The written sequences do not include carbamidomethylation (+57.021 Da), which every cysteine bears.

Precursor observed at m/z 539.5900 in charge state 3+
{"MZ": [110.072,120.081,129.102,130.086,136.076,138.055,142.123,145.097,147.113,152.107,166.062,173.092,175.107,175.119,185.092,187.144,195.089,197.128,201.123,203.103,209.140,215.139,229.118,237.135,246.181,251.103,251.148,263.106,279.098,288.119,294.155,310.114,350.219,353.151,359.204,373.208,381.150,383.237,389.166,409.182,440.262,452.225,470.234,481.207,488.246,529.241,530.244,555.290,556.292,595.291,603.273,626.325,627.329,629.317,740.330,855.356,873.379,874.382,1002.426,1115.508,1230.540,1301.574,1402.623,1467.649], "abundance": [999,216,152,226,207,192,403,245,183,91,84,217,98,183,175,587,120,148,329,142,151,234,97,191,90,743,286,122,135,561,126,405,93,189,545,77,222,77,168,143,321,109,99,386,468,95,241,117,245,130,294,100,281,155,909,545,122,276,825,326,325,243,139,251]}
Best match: ITTADIFDHDEPSR
Chance of being right: 99%
Competing matches: none in contention
Elemental formula: C69H105N19O26
Monoisotopic mass: 1615.7478 Da
Mass error: +0.2 ppm
Order not shown by the fragments: I1-T2, P12-S13
Assignments: 110.072: imm. H | 120.081: imm. F | 145.097: internal-TA-CO | 173.092: internal-TA | 175.107: internal-TT-CO | 175.119: y1 | 185.092: internal-PS | 187.144: a2 | 197.128: b2-H2O | 201.123: internal-DI-CO | 203.103: internal-TT | 215.139: b2 | 229.118: internal-DI | 288.119: internal-TAD | 359.204: y3 | 389.166: internal-TTAD | 470.234: y4-H2O | 488.246: y4 | 603.273: y5 | 740.330: y6 | 855.356: y7 | 1002.426: y8 | 1115.508: y9 | 1230.540: y10 | 1301.574: y11 | 1402.623: y12

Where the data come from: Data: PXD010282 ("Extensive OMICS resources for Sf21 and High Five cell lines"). Species in the dataset: Spodoptera frugiperda and Trichoplusia ni. Sample details: strain: Sf21; material: cells; extract: tryptic peptides, high pH reversed-phase prefractionated; method: MaxQuant Andromeda peak list, HCD FTMS. The peptides come from proteins digested with trypsin. The software merged each recognised isotope cluster into one peak at charge 1.